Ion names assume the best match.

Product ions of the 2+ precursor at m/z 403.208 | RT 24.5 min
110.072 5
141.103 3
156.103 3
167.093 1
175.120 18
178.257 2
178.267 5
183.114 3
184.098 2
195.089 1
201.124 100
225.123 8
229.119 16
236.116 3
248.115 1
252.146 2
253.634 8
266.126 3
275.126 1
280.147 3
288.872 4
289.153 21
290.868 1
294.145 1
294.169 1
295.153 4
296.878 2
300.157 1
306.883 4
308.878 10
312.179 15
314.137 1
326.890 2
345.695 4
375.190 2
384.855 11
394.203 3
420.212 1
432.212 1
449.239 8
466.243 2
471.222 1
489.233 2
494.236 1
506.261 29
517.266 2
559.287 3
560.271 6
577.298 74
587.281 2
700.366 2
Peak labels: 110.072 = H immonium, 167.093 = internal-GH-CO, 175.120 = y1+, 195.089 = internal-GH, 201.124 = a2+, 229.119 = b2+, 253.634 = y4++, 266.126 = internal-AGH, 275.126 = internal-HH, 289.153 = y5++, 294.169 = y2-H2O+, 295.153 = y2-NH3+, 300.157 = b3+, 312.179 = y2+, 345.695 = y6++, 394.203 = p-H2O++, 432.212 = y3-NH3+, 449.239 = y3+, 466.243 = a5+, 489.233 = y4-NH3+, 494.236 = b5+, 506.261 = y4+, 560.271 = y5-NH3+, 577.298 = y5+
Best candidate: DIAGHHR
Confidence: very high
PTMs: none
Theoretical neutral mass: 804.3991 Da
Explained intensity: 79%
Bond coverage: 6 of 6
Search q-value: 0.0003
Protein match: Magnesium transport protein CorA (corAch, Q2KBW5)
Protein's organism: Rhizobium etli
Measured neutral mass: 804.401 Da

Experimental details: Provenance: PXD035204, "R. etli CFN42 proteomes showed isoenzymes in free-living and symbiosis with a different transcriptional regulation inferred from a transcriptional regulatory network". Sample from Rhizobium etli CFN 42. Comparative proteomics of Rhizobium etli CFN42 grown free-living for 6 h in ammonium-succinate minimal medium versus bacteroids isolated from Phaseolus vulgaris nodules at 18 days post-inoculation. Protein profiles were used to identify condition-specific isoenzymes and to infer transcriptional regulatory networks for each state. Experimental condition: strain: CFN42; material: bacteroids from root nodules; setting: symbiosis with Phaseolus vulgaris; time: 18 days post-inoculation. The proteins underwent trypsin digestion. These are HCD spectra acquired on LTQ.